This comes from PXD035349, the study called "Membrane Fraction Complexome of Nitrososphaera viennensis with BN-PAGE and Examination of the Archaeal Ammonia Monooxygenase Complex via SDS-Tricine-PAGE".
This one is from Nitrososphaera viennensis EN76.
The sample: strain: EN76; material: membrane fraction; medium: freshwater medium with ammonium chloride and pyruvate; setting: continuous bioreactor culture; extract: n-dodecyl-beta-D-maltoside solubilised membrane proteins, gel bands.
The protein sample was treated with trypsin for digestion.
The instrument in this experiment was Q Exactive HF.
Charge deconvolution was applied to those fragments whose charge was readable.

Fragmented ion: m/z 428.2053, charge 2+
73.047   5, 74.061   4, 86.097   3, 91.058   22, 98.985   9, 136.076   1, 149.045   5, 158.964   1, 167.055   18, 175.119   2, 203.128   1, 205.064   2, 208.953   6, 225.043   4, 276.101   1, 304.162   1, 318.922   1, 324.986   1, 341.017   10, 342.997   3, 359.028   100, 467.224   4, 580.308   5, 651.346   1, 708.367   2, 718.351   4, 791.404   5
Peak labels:
- 580.308: y4
- 467.224: y3
- 86.097: imm L/I
- 708.367: y6
- 175.119: y1
- 205.064: b2
- 651.346: y5
- 304.162: y2
- 276.101: b3
- 136.076: imm Y
Proposed peptides:
- M(+15.99)GALYER 0.90
Modifications: oxidation on M1
Calculated mass: 854.3956 Da
Precursor error: +0.5 ppm
Backbone bonds with an ion: 6 of 6
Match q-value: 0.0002
Stretches of unproven order: none